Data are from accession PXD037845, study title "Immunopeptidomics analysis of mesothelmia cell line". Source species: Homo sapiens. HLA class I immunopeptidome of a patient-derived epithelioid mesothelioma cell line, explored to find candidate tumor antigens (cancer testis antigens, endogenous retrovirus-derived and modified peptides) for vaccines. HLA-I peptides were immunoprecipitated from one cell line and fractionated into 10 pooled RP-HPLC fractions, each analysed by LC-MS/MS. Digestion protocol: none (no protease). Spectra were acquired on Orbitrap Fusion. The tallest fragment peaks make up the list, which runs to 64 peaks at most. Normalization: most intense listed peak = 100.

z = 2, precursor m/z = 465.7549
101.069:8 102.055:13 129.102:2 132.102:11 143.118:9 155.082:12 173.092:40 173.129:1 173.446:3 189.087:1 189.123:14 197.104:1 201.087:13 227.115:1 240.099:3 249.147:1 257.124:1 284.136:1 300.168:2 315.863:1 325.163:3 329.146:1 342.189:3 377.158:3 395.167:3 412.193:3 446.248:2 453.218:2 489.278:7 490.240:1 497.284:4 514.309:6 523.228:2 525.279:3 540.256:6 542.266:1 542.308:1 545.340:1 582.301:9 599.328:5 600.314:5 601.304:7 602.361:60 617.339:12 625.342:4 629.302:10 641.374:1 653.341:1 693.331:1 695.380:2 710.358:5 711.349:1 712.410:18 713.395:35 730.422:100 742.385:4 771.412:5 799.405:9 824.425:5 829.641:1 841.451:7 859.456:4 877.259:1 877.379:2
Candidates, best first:
#1 AEQGRSLGL	very strong
Formula: C38H67N13O14
Theoretical neutral mass: 929.4930 Da
Error: +2.4 ppm
Explained intensity: 70%
Cleavages seen: 8 of 8
Protein: KN motif and ankyrin repeat domain-containing protein 4 (KANK4, Q5T7N3)
Order not fixed by the main ion series: none
What each peak is: 730.422 (y7), 602.361 (y6), 173.092 (a2), 713.395 (y7-NH3), 712.410 (y7-H2O), 189.123 (y2), 102.055 (Imm-E), 201.087 (b2), 132.102 (y1), 629.302 (b6), 799.405 (b8), 601.304 (a6), 841.451 (y8-H2O), 771.412 (a8), 859.456 (y8), 742.385 (b7), 342.189 (internal QGR), 542.266 (b5), 329.146 (b3), 545.340 (y5)